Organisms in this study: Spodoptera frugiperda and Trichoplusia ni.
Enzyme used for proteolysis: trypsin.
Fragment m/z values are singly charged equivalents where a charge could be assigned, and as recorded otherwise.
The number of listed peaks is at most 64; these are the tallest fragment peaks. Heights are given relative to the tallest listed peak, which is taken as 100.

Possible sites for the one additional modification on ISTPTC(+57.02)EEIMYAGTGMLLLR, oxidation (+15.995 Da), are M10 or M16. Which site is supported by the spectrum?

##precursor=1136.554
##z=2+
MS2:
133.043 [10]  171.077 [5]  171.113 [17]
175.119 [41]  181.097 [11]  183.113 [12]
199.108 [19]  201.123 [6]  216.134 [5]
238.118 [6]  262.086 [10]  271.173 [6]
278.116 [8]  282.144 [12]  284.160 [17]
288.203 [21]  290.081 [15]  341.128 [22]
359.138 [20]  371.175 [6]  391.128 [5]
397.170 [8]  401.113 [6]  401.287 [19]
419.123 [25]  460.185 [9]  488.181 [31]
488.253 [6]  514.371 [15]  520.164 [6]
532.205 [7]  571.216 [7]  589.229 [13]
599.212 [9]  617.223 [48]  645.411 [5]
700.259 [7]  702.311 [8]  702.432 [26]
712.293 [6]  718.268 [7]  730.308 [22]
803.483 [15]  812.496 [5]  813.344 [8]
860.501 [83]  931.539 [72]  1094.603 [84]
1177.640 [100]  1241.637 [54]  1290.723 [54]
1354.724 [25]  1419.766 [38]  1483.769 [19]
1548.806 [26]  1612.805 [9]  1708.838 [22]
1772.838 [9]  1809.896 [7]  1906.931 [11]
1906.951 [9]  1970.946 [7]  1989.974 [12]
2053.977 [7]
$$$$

Modified at M10: ISTPTC(+57.02)EEIM(+15.99)YAGTGMLLLR. Putting the modification on M10 matches y8 at 860.501, y9 at 931.539 and y10 at 1094.603; putting it on M16 does not.

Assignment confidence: 99%
Ions assigned: 175.119 = y1, 288.203 = y2, 401.287 = y3, 514.371 = y4, 645.411 = y5, 702.432 = y6, 803.483 = y7, 860.501 = y8, 931.539 = y9, 1094.603 = y10, 1241.637 = y11, 1354.724 = y12, 1483.769 = y13, 1612.805 = y14, 1772.838 = y15, 1970.946 = y17, 201.123 = b2, 271.173 = y2-17, 1177.640 = y11-64, 1290.723 = y12-64, 1419.766 = y13-64, 1548.806 = y14-64, 1708.838 = y15-64, 1809.896 = y16-64, 1906.931 = y17-64, 2053.977 = y18-18, 183.113 = b2-18, 284.160 = b3-18, 171.113 = int(TP-28), 181.097 = int(TP-18), 199.108 = int(TP), 262.086 = int(TC(+57.02)), 290.081 = int(C(+57.02)E), 341.128 = int(PTC(+57.02)-18), 359.138 = int(PTC(+57.02)), 391.128 = int(TC(+57.02)E), 401.113 = int(C(+57.02)EE-18), 419.123 = int(C(+57.02)EE), 460.185 = int(TPTC(+57.02)), 488.181 = int(PTC(+57.02)E), 532.205 = int(C(+57.02)EEI), 617.223 = int(PTC(+57.02)EE), 730.308 = int(PTC(+57.02)EEI), 133.043 = immonium C(cam)